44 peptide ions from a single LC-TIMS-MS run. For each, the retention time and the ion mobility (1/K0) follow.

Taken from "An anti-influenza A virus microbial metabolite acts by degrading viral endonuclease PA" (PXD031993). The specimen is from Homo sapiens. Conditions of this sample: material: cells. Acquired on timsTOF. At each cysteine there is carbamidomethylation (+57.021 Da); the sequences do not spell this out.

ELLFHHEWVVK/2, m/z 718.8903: 42.6 min, 1/K0 1.039
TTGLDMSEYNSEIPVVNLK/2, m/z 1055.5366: 67.7 min, 1/K0 1.213
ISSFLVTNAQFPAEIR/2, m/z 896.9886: 69.9 min, 1/K0 1.140
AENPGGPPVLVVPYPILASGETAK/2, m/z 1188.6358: 79.6 min, 1/K0 1.335
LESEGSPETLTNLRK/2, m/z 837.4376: 26.6 min, 1/K0 1.078
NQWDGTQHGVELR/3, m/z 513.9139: 24.0 min, 1/K0 0.825
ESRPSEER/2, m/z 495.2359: 3.9 min, 1/K0 0.823
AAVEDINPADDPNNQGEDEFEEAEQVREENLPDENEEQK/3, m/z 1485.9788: 50.9 min, 1/K0 1.215
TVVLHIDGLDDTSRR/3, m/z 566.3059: 38.0 min, 1/K0 0.870
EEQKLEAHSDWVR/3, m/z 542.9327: 17.8 min, 1/K0 0.853
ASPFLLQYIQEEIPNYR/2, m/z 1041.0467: 84.6 min, 1/K0 1.219
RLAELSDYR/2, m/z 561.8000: 21.2 min, 1/K0 0.908
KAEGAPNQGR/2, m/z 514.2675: 2.1 min, 1/K0 0.834
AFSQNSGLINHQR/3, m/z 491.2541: 15.9 min, 1/K0 0.807
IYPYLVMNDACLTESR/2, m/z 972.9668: 65.5 min, 1/K0 1.180
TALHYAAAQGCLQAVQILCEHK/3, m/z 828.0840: 50.9 min, 1/K0 1.070
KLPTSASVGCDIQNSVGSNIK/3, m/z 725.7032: 39.2 min, 1/K0 0.915
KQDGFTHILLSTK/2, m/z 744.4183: 35.2 min, 1/K0 1.087
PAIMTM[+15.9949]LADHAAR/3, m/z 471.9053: 32.4 min, 1/K0 0.789
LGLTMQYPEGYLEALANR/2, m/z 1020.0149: 80.4 min, 1/K0 1.217
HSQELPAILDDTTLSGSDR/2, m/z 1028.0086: 53.5 min, 1/K0 1.186
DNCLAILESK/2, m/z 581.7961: 45.4 min, 1/K0 0.912
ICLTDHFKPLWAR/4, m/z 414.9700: 53.6 min, 1/K0 0.765
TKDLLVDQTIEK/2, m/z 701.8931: 27.5 min, 1/K0 0.999
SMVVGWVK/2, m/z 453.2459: 43.2 min, 1/K0 0.792
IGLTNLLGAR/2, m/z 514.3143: 60.2 min, 1/K0 0.853
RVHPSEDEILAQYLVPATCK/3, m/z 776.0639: 54.6 min, 1/K0 0.937
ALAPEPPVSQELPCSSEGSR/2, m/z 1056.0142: 42.1 min, 1/K0 1.189
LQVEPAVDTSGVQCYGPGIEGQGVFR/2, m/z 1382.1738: 62.8 min, 1/K0 1.347
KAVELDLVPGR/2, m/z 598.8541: 37.1 min, 1/K0 0.927
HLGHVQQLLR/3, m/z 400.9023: 17.6 min, 1/K0 0.809
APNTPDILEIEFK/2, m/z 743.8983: 68.2 min, 1/K0 1.022
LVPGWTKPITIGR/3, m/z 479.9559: 47.9 min, 1/K0 0.782
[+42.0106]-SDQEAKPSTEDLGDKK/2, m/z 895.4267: 10.6 min, 1/K0 1.117
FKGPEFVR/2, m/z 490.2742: 24.4 min, 1/K0 0.847
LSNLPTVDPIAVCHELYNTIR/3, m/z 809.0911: 76.8 min, 1/K0 0.981
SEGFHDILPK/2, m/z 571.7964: 33.5 min, 1/K0 0.917
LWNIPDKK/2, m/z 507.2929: 27.8 min, 1/K0 0.869
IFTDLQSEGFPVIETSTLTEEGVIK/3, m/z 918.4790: 82.2 min, 1/K0 1.145
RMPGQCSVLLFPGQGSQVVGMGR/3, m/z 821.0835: 59.0 min, 1/K0 0.955
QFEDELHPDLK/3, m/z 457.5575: 33.5 min, 1/K0 0.806
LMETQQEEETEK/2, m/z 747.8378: 11.0 min, 1/K0 1.004
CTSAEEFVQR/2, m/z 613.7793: 21.4 min, 1/K0 0.920
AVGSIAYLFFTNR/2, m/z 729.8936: 79.6 min, 1/K0 1.018